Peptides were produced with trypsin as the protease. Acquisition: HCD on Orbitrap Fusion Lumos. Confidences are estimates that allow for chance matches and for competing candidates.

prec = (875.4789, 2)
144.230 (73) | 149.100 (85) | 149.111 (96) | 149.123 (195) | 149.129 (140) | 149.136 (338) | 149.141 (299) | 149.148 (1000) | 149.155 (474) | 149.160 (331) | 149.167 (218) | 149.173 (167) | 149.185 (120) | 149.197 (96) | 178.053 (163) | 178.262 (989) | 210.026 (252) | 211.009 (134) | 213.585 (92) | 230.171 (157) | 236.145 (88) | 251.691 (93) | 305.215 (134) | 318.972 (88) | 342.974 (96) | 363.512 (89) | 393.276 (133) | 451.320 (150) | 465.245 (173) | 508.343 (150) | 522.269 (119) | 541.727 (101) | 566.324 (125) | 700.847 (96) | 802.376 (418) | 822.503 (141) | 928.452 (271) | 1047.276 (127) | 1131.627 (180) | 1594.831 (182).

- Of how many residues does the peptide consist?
  The peptide has 11 residues.

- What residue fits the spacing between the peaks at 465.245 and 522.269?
  Spacing 57.024 -> glycine (G), residue mass 57.021.

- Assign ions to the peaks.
  m/z 451.320: y1 +K(tmtpro)
m/z 508.343: y2 +G
m/z 822.503: y5 +ISN
m/z 1131.627: y8 +PPD
m/z 566.324: y8++
m/z 465.245: b1 +(tmtpro)-C(cam)
m/z 522.269: b2 +G
m/z 928.452: b6
m/z 305.215: intact tag

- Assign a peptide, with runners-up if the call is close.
  (tmtpro)-C(cam)GPPPDISNGK(tmtpro)
Posterior probability: 0.99